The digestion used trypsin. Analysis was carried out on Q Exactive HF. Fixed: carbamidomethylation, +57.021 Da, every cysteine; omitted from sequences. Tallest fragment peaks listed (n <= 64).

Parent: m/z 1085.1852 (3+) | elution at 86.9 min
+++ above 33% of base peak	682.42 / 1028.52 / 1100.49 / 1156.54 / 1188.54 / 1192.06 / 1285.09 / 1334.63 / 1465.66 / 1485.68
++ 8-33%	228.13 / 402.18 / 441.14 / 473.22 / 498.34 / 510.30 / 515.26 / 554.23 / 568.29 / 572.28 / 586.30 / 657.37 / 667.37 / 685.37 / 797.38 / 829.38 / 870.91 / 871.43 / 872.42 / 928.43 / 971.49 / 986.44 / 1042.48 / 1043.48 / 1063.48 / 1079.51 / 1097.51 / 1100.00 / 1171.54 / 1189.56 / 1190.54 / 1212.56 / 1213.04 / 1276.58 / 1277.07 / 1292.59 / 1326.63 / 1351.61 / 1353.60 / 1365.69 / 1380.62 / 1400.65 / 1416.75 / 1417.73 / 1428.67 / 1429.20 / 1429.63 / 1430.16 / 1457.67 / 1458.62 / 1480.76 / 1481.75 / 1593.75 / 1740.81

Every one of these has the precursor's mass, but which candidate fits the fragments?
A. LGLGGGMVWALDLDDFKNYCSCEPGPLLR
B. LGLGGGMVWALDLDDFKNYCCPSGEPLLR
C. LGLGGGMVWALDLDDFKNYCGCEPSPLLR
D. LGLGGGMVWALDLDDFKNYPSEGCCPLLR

C
The b and y ions that match come to 21 for A, 21 for B, 23 for C and 20 for D.

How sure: high
Annotation: 228.13 = int(GLG) | 498.34 = y4 | 568.29 = b7-H2O | 586.30 = b7 | 682.42 = y6 | 685.37 = b8 | 797.38 = y13++ | 870.91 = y14++ | 871.43 = b9 | 928.43 = y15++ | 971.49 = y8 | 1028.52 = y9 | 1042.48 = y17++ | 1079.51 = p-NH3+++ | 1100.00 = y18++ | 1100.49 = y18++ 13C | 1156.54 = y19++ | 1188.54 = y10 | 1192.06 = y20++ | 1213.04 = b22-H2O++ | 1276.58 = y21-NH3++ | 1285.09 = y21++ | 1334.63 = y22++ | 1351.61 = y11 | 1428.67 = y24++ | 1465.66 = y12 | 1485.68 = y26++ | 1593.75 = y13 | 1740.81 = y14